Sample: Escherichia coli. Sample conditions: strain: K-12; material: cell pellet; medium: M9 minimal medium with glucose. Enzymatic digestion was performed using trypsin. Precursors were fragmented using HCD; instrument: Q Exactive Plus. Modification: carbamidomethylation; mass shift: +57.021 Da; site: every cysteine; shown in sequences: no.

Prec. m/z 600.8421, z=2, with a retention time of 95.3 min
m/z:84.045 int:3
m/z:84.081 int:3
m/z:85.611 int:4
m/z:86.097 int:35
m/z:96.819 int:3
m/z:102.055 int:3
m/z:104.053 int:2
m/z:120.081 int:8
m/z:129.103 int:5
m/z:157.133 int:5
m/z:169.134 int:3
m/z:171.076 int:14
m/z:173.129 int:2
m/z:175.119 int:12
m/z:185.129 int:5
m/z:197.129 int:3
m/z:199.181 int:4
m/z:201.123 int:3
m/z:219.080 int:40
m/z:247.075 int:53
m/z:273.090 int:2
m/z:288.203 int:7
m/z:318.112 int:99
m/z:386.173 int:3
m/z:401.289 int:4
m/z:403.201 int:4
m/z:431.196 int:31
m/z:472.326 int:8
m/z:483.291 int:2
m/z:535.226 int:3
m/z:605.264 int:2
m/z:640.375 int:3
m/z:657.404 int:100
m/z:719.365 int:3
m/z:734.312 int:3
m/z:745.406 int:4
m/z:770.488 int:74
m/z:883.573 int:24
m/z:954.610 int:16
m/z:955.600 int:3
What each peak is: 175.12 -> y1 +R; 288.20 -> y2 +I; 401.29 -> y3 +L; 472.33 -> y4 +A; 657.40 -> y6 +GQ; 770.49 -> y7 +I; 883.57 -> y8 +L; 954.61 -> y9 +A; 247.08 -> b2 +DM; 318.11 -> b3 +A; 431.20 -> b4 +L; 640.38 -> y6-NH3; 219.08 -> a2; 403.20 -> a4; 157.13 -> int(AL-CO); 185.13 -> int(AL); 84.05 -> imm. Q-NH3; 86.10 -> imm. L/I; 104.05 -> imm. M
Rank 1: DMALIGQALIR (prob. 99%)
PTMs: none
Monoisotopic mass: 1199.6696 Da
Mass error: +0.0 ppm
Intensity explained: 87%
Cleavages seen: 8 of 10
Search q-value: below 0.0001
From protein: D-alanyl-D-alanine carboxypeptidase DacA (dacA, P0AEB4)
Residues: 193-203
Organism: Escherichia coli
Measured neutral mass: 1199.670 Da
Stretches of unproven order: D1-M2, G6-Q7